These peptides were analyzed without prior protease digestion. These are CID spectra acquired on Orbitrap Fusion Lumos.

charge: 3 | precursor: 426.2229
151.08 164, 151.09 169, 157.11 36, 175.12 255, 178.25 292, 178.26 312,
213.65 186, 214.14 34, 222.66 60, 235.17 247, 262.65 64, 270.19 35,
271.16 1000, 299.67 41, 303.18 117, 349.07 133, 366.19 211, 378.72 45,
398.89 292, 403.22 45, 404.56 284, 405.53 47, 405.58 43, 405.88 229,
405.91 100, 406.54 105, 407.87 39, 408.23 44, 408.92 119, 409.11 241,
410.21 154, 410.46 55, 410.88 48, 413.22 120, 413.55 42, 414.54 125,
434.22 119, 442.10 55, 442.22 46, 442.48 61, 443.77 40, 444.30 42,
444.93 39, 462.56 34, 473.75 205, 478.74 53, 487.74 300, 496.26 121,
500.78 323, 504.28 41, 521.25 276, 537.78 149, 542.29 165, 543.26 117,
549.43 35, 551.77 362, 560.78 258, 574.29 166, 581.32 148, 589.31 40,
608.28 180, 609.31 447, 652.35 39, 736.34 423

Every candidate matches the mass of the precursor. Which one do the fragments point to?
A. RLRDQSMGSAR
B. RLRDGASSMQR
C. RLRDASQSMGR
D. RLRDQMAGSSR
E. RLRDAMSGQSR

Answer: B, RLRDGASSMQR. The number of matched b and y ions is 10 for A, 13 for B, 7 for C, 8 for D and 7 for E.

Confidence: firm, 99%
Identified fragments:
ion	m/z
y1-H2O	157.11
y1	175.12
b3++	213.65
b4-NH3++	262.65
b2	270.19
b4++	271.16
b5++	299.67
y2	303.18
b8-H2O++	413.22
y3	434.22
b9-H2O++	478.74
b9++	487.74
y4	521.25
b10-NH3++	543.26
b10++	551.77
y10++	560.78
b5-NH3	581.32
y5	608.28
b6-NH3	652.35
y7	736.34